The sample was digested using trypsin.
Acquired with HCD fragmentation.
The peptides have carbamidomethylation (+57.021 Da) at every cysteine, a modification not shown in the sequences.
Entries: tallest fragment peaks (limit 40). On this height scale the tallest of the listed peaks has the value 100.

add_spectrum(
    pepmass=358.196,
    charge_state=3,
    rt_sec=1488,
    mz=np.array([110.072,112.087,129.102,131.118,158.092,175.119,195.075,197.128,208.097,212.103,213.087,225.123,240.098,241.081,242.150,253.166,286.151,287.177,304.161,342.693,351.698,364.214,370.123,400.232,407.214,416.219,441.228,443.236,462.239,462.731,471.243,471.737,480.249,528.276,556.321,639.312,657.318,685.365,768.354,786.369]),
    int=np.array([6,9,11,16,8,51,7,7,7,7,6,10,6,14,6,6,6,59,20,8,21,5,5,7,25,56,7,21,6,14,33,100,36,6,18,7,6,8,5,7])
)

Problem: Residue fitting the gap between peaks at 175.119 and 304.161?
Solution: gap=129.042; residue=glutamate (E); residue mass=129.043

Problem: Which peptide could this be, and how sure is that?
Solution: LQQ[+0.9840]ELRER
Reliability: 0.99

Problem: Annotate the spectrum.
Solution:
* 175.119 = y1+
* 304.161 = y2+
* 287.177 = y4++
* 351.698 = y5++
* 416.219 = y6++
* 480.249 = y7++
* 242.150 = b2+
* 158.092 = y1-NH3+
* 286.151 = y2-H2O+
* 443.236 = y3-NH3+
* 556.321 = y4-NH3+
* 685.365 = y5-NH3+
* 342.693 = y5-H2O++
* 407.214 = y6-H2O++
* 471.243 = y7-H2O++
* 471.737 = y7-NH3++
* 225.123 = b2-NH3+
* 528.276 = int. Q[+0.9840]ELR
* 112.087 = imm(R-NH3)

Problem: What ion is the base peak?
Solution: m/z 471.737 corresponds to y7-NH3++, i.e. the last 7 residues (QQELRER), charge 2+ after loss of ammonia.

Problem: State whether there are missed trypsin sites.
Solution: 1 found, after R6.

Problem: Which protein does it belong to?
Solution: [F-actin]-monooxygenase MICAL3 (MICAL3, Q7RTP6), residues 1930 to 1937.